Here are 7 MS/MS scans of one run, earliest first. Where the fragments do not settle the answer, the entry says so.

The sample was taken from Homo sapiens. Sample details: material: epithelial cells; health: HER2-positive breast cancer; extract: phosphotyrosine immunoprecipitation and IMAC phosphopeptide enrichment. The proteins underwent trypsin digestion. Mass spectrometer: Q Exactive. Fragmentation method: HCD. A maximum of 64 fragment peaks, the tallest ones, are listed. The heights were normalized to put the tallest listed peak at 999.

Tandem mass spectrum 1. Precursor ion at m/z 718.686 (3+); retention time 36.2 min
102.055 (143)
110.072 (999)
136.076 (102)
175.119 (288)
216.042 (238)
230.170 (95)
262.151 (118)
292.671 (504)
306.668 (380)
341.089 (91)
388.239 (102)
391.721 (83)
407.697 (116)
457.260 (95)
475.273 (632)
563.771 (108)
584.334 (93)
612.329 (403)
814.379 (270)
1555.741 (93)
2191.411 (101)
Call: (tmt)-SASHVADNDITPY(ph)LVSR
Estimated probability: 98%
Bonds covered: 8 of 16; Order taken from the database: S1-A2, V5-A6, D7-D9, I10-T11, P12-V15
Fragment ions: 110.072 is immonium H, 136.076 is immonium Y, 175.119 is y1, 216.042 is immonium Y(ph), 230.170 is cleaved tag, 262.151 is y2, 306.668 is b4 2+, 341.089 is int PY(ph), 388.239 is b2, 391.721 is b6 2+, 407.697 is y6 2+, 457.260 is b3-H2O, 475.273 is b3, 563.771 is b9 2+, 584.334 is a4, 612.329 is b4, 814.379 is y6

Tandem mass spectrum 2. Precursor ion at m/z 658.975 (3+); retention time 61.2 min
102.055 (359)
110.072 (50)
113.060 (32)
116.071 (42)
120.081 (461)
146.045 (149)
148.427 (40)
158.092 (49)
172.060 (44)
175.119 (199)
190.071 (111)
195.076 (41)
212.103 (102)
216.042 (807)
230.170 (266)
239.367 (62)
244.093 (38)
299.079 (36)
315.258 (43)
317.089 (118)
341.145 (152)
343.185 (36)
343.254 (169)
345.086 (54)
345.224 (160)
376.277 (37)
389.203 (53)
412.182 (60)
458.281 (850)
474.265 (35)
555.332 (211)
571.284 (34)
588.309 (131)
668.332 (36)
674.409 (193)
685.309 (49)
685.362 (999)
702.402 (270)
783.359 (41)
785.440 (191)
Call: (tmt)-IDPFTY(ph)EDPNEAVR
Estimated probability: 80%
Not ruled out: (tmt)-IDPFT(ph)YEDPNEAVR (prob. 20%)
The peaks do not settle the modification site.
Fragment ions (best match): 102.055 is immonium E, 120.081 is immonium F, 158.092 is y1-NH3, 175.119 is y1, 212.103 is int PN, 216.042 is immonium Y(ph), 230.170 is cleaved tag, 244.093 is int NE, 315.258 is a1, 317.089 is int TY(ph)-CO, 341.145 is int PNE, 343.185 is y6 2+, 343.254 is b1, 345.086 is int TY(ph), 345.224 is y3, 412.182 is int PNEA, 458.281 is b2, 474.265 is y4, 555.332 is b3, 571.284 is y5-NH3, 588.309 is y5, 668.332 is y6-NH3, 674.409 is a4, 685.362 is y6, 702.402 is b4, 783.359 is y7-NH3, 785.440 is b5-H2O

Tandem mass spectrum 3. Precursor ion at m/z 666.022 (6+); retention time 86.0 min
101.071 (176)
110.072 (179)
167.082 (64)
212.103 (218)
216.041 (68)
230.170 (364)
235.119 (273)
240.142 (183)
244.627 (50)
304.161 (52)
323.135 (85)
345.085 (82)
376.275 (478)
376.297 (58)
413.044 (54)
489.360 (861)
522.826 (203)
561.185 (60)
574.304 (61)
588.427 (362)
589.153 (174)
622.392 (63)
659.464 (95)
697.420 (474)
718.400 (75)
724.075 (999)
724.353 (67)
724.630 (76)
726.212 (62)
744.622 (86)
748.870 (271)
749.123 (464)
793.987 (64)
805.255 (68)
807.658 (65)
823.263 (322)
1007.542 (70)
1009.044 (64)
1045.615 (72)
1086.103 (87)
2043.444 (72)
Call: (tmt)-SEQLK(tmt)PLK(tmt)TY(ph)VDPHTY(ph)EDPNQAVLK(tmt) as its M+1 isotope
Estimated probability: 40%
Not ruled out: (tmt)-SEQLK(tmt)PLK(tmt)TYVDPHT(ph)Y(ph)EDPNQAVLK(tmt) as its M+1 isotope (prob. 20%); (tmt)-SEQLK(tmt)PLK(tmt)TY(ph)VDPHT(ph)YEDPNQAVLK(tmt) as its M+1 isotope (prob. 10%); (tmt)-SEQLK(tmt)PLK(tmt)T(ph)Y(ph)VDPHTYEDPNQAVLK(tmt) as its M+1 isotope (prob. 10%)
The peaks do not settle the modification site.
Fragment ions (best match): 101.071 is immonium Q, 110.072 is immonium H, 212.103 is int PN, 216.041 is immonium Y(ph), 230.170 is cleaved tag, 235.119 is int PH, 345.085 is int TY(ph), 376.275 is y1, 489.360 is y2, 522.826 is b5 2+, 574.304 is b3, 588.427 is y3, 589.153 is int TY(ph)ED, 659.464 is y4, 724.075 is b12 3+, 823.263 is int PHTY(ph)ED

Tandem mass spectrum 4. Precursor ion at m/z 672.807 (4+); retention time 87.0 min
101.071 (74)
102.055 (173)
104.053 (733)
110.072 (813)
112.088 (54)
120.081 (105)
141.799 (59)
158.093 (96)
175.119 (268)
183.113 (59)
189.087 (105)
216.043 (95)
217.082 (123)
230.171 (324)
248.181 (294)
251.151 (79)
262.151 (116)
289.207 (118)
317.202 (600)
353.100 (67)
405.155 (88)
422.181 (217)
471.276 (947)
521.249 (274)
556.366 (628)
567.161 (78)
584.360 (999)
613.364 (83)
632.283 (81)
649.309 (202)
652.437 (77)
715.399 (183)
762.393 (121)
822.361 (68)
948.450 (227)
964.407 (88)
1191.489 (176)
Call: (tmt)-SPGLMSEDSNLHY(ph)ADIQVC(cam)SR
Estimated probability: 98%
Bonds covered: 12 of 20; Order taken from the database: P2-G3, S6-H12, A14-D15
Fragment ions: 101.071 is immonium Q, 102.055 is immonium E, 104.053 is immonium M, 110.072 is immonium H, 112.088 is immonium R-NH3, 158.093 is y1-NH3, 175.119 is y1, 189.087 is int SE-CO, 216.043 is immonium Y(ph), 217.082 is int SE, 230.171 is cleaved tag, 251.151 is int LH, 262.151 is y2, 289.207 is a1, 317.202 is b1, 405.155 is y3-NH3, 422.181 is y3, 471.276 is b3, 521.249 is y4, 556.366 is a4, 567.161 is int HY(ph)AD, 584.360 is b4, 632.283 is y5-NH3, 649.309 is y5, 715.399 is b5, 762.393 is y6, 948.450 is y8, 1191.489 is y9

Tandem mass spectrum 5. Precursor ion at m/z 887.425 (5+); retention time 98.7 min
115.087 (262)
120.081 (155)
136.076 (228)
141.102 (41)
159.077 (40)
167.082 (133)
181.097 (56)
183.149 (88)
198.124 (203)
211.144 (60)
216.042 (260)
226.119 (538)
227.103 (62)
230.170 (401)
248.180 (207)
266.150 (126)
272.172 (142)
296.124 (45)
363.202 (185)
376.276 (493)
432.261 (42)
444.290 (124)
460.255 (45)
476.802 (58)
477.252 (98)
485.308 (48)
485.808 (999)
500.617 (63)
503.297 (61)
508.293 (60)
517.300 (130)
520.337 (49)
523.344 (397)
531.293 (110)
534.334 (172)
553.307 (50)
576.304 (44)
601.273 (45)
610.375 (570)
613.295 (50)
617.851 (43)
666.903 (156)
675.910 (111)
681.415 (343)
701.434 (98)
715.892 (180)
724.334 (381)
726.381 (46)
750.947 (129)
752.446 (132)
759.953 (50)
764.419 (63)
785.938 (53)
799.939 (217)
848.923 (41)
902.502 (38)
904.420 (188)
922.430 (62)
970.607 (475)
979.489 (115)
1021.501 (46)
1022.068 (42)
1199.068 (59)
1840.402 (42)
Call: (tmt)-AK(tmt)TQT(ph)PPVS(ph)PAPQPTEERLPSS(ph)PVY(ph)EDAASFK(tmt)
Estimated probability: 35%
Not ruled out: (tmt)-AK(tmt)TQT(ph)PPVS(ph)PAPQPT(ph)EERLPSSPVY(ph)EDAASFK(tmt) (prob. 25%); (tmt)-AK(tmt)TQT(ph)PPVS(ph)PAPQPTEERLPS(ph)SPVY(ph)EDAASFK(tmt) (prob. 10%); (tmt)-AK(tmt)TQT(ph)PPVS(ph)PAPQPT(ph)EERLPSS(ph)PVYEDAASFK(tmt) (prob. 5%)
The peaks do not settle the modification site.
Fragment ions (best match): 120.081 is immonium F, 136.076 is immonium Y, 159.077 is int AS, 183.149 is int LP-CO, 198.124 is int PQ-CO, 211.144 is int LP, 216.042 is immonium Y(ph), 226.119 is int PQ, 230.170 is cleaved tag, 266.150 is int PAP, 376.276 is y1, 444.290 is b4 2+, 485.808 is b5-H3PO4 2+, 523.344 is y2, 534.334 is b6-H3PO4 2+, 610.375 is y3, 613.295 is int PTEER, 681.415 is y4, 715.892 is b9-H3PO4 2+, 726.381 is int PTEERL, 752.446 is y5, 764.419 is b10-H3PO4 2+, 799.939 is b11-H3PO4 2+, 848.923 is b11 2+, 970.607 is b5-H3PO4, 979.489 is y7-NH3

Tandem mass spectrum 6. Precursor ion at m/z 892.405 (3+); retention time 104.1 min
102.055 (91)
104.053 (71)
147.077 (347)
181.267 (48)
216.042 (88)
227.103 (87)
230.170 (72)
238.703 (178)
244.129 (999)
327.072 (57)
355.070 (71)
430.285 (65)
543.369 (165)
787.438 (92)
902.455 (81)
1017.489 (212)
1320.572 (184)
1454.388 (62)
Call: (tmt)-SLLEDDDMGDLVDAEEY(ph)LVPQ
Estimated probability: 90%
Bonds covered: 8 of 20; Order taken from the database: S1-L2, E4-D5, M8-D10, L11-V19
Fragment ions: 102.055 is immonium E, 104.053 is immonium M, 147.077 is y1, 216.042 is immonium Y(ph), 227.103 is y2-NH3, 230.170 is cleaved tag, 244.129 is y2, 430.285 is b2, 543.369 is b3, 787.438 is b5, 902.455 is b6, 1017.489 is b7, 1320.572 is b10

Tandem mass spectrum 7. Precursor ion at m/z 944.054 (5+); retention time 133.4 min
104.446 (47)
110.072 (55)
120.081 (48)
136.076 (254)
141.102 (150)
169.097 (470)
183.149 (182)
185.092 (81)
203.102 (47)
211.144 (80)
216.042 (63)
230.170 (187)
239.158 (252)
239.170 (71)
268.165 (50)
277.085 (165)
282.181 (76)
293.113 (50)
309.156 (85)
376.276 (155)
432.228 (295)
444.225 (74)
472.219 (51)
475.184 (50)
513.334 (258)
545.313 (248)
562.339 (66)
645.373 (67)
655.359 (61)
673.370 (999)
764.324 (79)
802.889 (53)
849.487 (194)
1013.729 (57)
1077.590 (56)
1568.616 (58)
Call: (tmt)-SDLQPPNY(ph)YEVM(ox)EFDPLAPAVTTEAIYEEIDAHQHK(tmt) as its M+1 isotope
Estimated probability: 15%
Not ruled out: (tmt)-SDLQPPNYY(ph)EVM(ox)EFDPLAPAVTTEAIYEEIDAHQHK(tmt) as its M+1 isotope (prob. 15%); (tmt)-SDLQPPNYYEVM(ox)EFDPLAPAVTTEAIY(ph)EEIDAHQHK(tmt) as its M+1 isotope (prob. 10%); (tmt)-SDLQPPNYYEVM(ox)EFDPLAPAVT(ph)TEAIYEEIDAHQHK(tmt) as its M+1 isotope (prob. 5%)
The peaks do not settle the modification site.
Fragment ions (best match): 110.072 is immonium H, 120.081 is immonium F, 136.076 is immonium Y, 141.102 is int AP-CO, 169.097 is int AP, 183.149 is int PL-CO, 185.092 is int TT-H2O, 203.102 is int TT, 211.144 is int PL, 216.042 is immonium Y(ph), 230.170 is cleaved tag, 268.165 is int PAV, 277.085 is int M(ox)E, 282.181 is int PLA, 293.113 is int YE, 309.156 is int PPN, 376.276 is y1, 432.228 is b2, 513.334 is y2, 545.313 is b3, 645.373 is a4, 655.359 is b4-H2O, 673.370 is b4, 849.487 is y5, 1077.590 is y7